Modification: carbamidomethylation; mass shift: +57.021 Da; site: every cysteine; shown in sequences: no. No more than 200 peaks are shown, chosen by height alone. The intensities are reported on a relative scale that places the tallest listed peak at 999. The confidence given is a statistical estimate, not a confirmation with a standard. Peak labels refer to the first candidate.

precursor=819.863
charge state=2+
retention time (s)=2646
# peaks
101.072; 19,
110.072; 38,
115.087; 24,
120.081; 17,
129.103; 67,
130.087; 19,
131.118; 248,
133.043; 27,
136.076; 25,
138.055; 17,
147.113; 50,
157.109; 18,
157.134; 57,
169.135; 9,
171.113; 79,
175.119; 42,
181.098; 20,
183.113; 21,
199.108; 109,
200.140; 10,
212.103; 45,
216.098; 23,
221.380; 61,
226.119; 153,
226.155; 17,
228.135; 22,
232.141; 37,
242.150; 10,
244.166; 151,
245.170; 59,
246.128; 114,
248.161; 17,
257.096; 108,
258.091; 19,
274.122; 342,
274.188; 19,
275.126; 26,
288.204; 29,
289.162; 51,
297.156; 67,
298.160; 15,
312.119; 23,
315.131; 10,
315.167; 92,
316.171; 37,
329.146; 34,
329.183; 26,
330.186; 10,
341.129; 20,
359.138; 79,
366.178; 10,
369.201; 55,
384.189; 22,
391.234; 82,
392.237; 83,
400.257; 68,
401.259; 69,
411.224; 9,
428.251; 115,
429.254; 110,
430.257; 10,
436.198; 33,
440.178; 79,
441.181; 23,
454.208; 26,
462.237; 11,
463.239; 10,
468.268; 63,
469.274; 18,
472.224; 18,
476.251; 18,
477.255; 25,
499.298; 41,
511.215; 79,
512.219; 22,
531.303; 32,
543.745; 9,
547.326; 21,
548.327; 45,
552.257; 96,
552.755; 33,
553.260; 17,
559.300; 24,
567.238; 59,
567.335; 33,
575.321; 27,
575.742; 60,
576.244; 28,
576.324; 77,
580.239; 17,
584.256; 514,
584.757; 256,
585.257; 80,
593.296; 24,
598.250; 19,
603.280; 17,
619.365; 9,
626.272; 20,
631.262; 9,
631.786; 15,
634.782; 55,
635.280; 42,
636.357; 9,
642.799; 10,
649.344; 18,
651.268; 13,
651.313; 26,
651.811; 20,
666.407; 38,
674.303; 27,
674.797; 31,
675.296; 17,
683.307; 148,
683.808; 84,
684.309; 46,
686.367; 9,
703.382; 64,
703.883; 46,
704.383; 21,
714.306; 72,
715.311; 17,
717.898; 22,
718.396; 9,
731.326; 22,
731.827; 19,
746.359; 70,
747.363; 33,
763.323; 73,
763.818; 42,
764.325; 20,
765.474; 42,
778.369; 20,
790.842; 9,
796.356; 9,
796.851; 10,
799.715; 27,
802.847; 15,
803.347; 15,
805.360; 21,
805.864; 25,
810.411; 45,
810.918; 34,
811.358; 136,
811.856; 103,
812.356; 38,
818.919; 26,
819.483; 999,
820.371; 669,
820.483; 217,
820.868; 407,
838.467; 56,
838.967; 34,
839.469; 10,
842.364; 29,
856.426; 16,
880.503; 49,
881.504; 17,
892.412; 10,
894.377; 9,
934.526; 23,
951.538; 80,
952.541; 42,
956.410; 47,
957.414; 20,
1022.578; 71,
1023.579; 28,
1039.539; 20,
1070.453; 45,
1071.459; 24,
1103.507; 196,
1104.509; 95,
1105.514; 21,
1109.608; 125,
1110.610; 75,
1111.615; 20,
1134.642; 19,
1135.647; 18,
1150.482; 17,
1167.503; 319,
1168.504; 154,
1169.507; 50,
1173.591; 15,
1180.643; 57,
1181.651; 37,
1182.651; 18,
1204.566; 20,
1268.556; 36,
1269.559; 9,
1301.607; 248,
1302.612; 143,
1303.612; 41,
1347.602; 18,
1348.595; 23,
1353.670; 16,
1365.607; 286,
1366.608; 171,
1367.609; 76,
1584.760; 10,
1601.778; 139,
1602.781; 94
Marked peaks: 101.07 [immonium Q], 120.08 [immonium F], 133.04 [immonium C(cam)], 157.11 [y1-H2O], 175.12 [y1], 232.14 [y2], 246.13 [a2], 274.12 [b2], 275.13 [b2 iso1], 289.16 [y3], 341.13 [int CPT-H2O], 359.14 [int CPT], 436.20 [y4], 454.21 [b4-H2O], 472.22 [b4], 552.26 [y10-CH4SO++], 552.76 [y10-CH4SO++ iso1], 553.26 [y10-CH4SO++ iso2], 567.24 [y5], 575.74 [y10-NH3++], 576.24 [y10-NH3++ iso1], 584.26 [y10++], 584.76 [y10++ iso1], 585.26 [y10++ iso2], 626.27 [y11-NH3++], 634.78 [y11++], 635.28 [y11++ iso1], 674.30 [y12-H2O++], 674.80 [y12-NH3++], 675.30 [y12-NH3++ iso1], 714.31 [y6], 715.31 [y6 iso1], 731.33 [y13-CH4SO++], 731.83 [y13-CH4SO++ iso1], 763.32 [y13++], 763.82 [y13++ iso1], 764.33 [y13++ iso2], 778.37 [y7-CH4SO], 811.36 [prec-NH3++], 811.86 [prec-NH3++ iso1], 812.36 [prec-NH3++ iso2], 842.36 [y7], 892.41 [y8-CH4SO], 956.41 [y8], 957.41 [y8 iso1], 1070.45 [y9], 1071.46 [y9 iso1], 1103.51 [y10-CH4SO], 1104.51 [y10-CH4SO iso1], 1105.51 [y10-CH4SO iso2], 1150.48 [y10-NH3], 1167.50 [y10], 1168.50 [y10 iso1], 1169.51 [y10 iso2], 1268.56 [y11], 1269.56 [y11 iso1], 1301.61 [y12-CH4SO], 1302.61 [y12-CH4SO iso1], 1303.61 [y12-CH4SO iso2], 1347.60 [y12-H2O], 1348.60 [y12-H2O iso1], 1365.61 [y12], 1366.61 [y12 iso1], 1367.61 [y12 iso2]
Candidate peptides:
1. ICPTPNNQFMM[Oxidation]GGR (very likely)
Formula: C67H107N21O21S3 | Theoretical neutral mass: 1637.7113 Da | Matched intensity: 39% | Backbone bonds with an ion: 13 of 13 | Order not shown by the fragments: none

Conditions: The sample analysed here came from Homo sapiens. Recorded for this sample: material: bladder tissue; method: LC-MS/MS, Q Exactive HF. The sample was digested using trypsin. Peptides were fragmented with HCD.